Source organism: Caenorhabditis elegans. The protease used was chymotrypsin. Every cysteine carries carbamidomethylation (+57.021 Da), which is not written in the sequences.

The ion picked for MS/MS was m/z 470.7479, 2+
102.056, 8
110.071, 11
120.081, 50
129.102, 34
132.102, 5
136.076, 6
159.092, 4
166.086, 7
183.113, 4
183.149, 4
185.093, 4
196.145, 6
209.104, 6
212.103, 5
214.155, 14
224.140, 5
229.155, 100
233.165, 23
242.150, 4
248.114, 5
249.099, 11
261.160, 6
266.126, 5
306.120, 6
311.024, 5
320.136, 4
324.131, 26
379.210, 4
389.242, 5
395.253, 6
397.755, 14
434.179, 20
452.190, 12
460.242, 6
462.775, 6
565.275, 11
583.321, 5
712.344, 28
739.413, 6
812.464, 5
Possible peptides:
  FLQHADPL 0.75
Measured neutral mass: 939.481 Da
Assignments: imm(H) 110.071, imm(F) 120.081, y1+ 132.102, internal HA 209.104, internal LQ-CO 214.155, y2+ 229.155, a2+ 233.165, internal LQ 242.150, b2+ 261.160, internal QH 266.126, internal HAD 324.131, internal LQH 379.210, internal QHAD 452.190, b6+ 712.344